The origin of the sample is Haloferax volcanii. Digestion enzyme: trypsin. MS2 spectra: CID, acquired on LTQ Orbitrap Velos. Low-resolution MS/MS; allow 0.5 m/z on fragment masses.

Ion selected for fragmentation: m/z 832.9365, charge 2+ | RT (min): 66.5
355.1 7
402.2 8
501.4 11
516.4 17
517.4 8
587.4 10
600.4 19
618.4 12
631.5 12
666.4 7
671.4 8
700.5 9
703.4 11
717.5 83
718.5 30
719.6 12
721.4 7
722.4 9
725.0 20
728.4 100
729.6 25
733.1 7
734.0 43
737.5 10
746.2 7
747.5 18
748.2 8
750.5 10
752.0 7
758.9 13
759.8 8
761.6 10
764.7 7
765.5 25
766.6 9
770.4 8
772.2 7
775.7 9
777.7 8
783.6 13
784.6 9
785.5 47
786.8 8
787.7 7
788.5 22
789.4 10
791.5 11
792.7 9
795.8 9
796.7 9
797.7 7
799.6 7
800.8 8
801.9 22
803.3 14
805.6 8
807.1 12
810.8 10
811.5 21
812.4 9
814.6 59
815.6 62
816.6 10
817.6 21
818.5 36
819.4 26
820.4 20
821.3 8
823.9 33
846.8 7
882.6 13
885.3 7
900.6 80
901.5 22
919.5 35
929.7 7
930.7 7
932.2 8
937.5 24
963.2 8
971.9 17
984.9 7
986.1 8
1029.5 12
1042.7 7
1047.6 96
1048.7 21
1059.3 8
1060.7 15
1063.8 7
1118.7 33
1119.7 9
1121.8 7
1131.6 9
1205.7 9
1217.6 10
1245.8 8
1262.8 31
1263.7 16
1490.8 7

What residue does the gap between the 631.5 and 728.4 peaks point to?
Delta = 96.9; match: proline (P) (residue mass 97.1).

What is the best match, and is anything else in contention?
1. VVGFGSAFATPDELVR [99%]

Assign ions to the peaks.
516.4 → y4
600.4 → b7-H2O
618.4 → b7
631.5 → y5
728.4 → y6
729.6 → y6 M+1
734.0 → y14^2
737.5 → a8
747.5 → b8-H2O
765.5 → b8
766.6 → b8 M+1
783.6 → y15^2
811.5 → y7-H2O
812.4 → y7-H2O M+1
818.5 → b9-H2O
823.9 → precursor-H2O^2
900.6 → y8
901.5 → y8 M+1
919.5 → b10-H2O
937.5 → b10
1047.6 → y9
1048.7 → y9 M+1
1118.7 → y10
1119.7 → y10 M+1
1131.6 → b12-H2O
1205.7 → y11
1262.8 → y12
1263.7 → y12 M+1
1490.8 → b15